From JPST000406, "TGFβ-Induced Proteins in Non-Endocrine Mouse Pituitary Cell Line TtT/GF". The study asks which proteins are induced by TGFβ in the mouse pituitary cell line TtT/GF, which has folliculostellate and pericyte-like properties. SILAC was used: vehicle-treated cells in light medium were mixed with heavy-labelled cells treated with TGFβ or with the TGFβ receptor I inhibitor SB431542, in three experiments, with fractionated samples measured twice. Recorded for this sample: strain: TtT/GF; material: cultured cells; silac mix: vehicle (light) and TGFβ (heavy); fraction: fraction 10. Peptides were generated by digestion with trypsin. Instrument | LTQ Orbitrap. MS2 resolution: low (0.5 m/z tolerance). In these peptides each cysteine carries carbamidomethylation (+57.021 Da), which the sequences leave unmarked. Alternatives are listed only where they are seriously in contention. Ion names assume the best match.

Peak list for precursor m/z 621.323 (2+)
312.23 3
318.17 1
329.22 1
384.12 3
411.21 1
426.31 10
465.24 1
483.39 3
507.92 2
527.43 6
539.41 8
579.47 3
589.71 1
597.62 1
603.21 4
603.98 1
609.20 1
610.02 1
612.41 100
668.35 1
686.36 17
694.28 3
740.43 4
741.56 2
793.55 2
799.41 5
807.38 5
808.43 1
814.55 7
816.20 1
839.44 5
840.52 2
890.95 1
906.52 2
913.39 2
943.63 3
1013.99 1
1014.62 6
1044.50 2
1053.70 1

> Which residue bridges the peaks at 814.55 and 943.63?
The residue mass of glutamate (E) is 129.04, which matches the gap of 129.08.

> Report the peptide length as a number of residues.
10 residues in total.

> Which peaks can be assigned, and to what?
y2 at 312.23, y3 at 426.31, y8(2+) at 507.92, y4 at 539.41, prec-H2O(2+) at 612.41, b6-NH3 or y5 at 686.36, b7-NH3 at 799.41, y6 at 814.55, y7 at 943.63, y8 at 1014.62

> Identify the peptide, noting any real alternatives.
QVAEQFLNMR[+6.0201]
How sure: 0.99

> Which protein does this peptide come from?
Cytochrome b-c1 complex subunit 2, mitochondrial (Uqcrc2, Q9DB77), residues 232 to 241.

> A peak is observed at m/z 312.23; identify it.
The ion y2 accounts for m/z 312.23: the last 2 residues (MR), charge 1+.